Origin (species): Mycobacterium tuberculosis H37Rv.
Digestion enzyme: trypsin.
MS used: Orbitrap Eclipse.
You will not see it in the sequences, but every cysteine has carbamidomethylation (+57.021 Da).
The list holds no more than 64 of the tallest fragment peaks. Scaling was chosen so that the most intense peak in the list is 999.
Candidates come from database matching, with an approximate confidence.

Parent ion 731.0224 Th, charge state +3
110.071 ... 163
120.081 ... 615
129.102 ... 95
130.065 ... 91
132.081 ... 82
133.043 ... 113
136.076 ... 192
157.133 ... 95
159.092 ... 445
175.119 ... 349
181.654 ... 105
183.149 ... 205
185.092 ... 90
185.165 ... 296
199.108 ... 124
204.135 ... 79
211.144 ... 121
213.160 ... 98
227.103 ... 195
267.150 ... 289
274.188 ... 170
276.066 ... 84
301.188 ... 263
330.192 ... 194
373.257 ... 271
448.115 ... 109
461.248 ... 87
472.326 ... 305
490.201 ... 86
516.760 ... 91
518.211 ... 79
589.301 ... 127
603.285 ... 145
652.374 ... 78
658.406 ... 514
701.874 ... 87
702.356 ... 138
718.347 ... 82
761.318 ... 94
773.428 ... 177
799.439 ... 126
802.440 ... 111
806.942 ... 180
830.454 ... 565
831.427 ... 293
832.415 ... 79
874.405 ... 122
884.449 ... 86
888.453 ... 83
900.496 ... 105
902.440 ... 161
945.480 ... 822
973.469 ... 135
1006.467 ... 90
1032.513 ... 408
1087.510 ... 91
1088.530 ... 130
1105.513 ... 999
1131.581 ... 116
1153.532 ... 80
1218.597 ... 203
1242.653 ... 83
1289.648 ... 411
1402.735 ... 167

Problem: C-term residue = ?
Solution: Arginine, written R.

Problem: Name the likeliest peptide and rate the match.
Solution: VIGDSMVEAAICDGDWVVVR
Estimated confidence: 0.99

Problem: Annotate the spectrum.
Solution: {"133.043": "imm. C(cam)", "159.092": "imm. W", "175.119": "y1", "185.165": "a2", "213.160": "b2", "274.188": "y2", "276.066": "int. CD", "373.257": "y3", "448.115": "int. CDGD", "472.326": "y4", "603.285": "b6", "658.406": "y5", "702.356": "b7", "773.428": "y6", "830.454": "y7", "902.440": "b9", "945.480": "y8", "973.469": "b10", "1087.510": "y9-H2O", "1105.513": "y9", "1218.597": "y10"}
Another precursor seems to contribute: FFNGNPILGTVSGGLEHFTGK, 3+, precursor 731.38. Ions: y2 204.135, y10 1032.513, y11 1131.581, y13 1289.648, y14 1402.735